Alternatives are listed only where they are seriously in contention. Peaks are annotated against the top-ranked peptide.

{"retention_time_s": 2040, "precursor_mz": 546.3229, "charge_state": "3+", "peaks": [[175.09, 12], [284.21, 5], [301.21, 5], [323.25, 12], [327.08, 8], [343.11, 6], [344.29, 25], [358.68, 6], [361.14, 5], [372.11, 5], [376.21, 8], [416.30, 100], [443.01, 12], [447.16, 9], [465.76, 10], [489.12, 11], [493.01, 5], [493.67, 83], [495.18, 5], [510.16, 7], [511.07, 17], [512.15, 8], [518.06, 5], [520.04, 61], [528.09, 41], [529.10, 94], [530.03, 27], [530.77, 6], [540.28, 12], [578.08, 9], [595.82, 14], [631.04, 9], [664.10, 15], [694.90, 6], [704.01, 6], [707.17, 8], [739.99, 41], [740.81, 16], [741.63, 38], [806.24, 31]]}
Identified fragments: {"416.30": "b(3)^2", "806.24": "y(5)", "595.82": "b(6)^2", "540.28": "p-H2O^3", "465.76": "b(4)^2", "578.08": "y(3)", "631.04": "b(7)^2", "447.16": "y(2)", "376.21": "y(1)", "707.17": "y(4)", "358.68": "b(2)^2"}
Top hit: [TMT6plex]-K[TMT6plex]EDVEMAK[TMT6plex]
Probability: 0.99
Not ruled out: none
Mods: a TMT 6/10/11-plex tag on the N-terminus, a TMT 6/10/11-plex tag on K1 and a TMT 6/10/11-plex tag on K8
Calculated monoisotopic mass: 1635.9474 Da
Mass error: -0.3 ppm
Bonds covered: 6 of 7
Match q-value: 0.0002
Source protein: RNA-binding protein MEX3D (Mex3d, Q3UE17)
Protein positions: 211-218
Organism: Mus musculus

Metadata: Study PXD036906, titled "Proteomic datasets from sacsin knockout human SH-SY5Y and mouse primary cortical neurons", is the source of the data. Taxon: Mus musculus. The protease used was trypsin. Acquired with CID fragmentation. The fragment scans are low resolution (about ±0.5 m/z).